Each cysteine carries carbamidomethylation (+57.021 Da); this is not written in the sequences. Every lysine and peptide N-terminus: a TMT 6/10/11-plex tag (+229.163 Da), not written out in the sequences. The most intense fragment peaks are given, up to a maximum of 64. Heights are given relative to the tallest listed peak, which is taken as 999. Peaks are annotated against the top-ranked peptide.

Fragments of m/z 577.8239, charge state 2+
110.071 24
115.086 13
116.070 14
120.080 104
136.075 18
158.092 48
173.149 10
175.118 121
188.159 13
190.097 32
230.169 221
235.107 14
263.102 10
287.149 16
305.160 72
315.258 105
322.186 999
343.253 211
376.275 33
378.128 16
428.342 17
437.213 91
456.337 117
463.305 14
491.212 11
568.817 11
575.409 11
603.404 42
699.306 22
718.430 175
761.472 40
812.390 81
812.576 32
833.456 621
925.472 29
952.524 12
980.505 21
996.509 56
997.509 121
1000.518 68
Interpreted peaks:
y(1) +R	175.118
y(2) +F	322.186
y(3) +D	437.213
y(5) +FD	699.306
y(6) +I	812.390
b(1) +I	343.253
b(2) +I	456.337
b(3) +F	603.404
b(4) +D	718.430
b(5) +D	833.456
y(1)-NH3	158.092
y(2)-NH3	305.160
a(1)	315.258
a(2)	428.342
a(3)	575.409
precursor-H2O²⁺	568.817
int(FD-CO)	235.107
int(FD)	263.102
int(FDD)	378.128
int(IFDD)	491.212
Imm-F	120.080
whole tag	230.169
Proposed peptide: IIFDDFR [very strong]
Mods: only the fixed ones | Calculated mass: 1153.6334 Da | Matched intensity: 85% | Cleavages seen: 6 of 6 | Neutral mass: 1153.633 Da | Order not shown by the fragments: none

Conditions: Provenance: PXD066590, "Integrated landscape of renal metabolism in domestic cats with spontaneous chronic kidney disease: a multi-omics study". Organism(s): Felis catus. Conditions of this sample: material: kidney cortex. Protease used: trypsin. Source instrument: Orbitrap Fusion Lumos.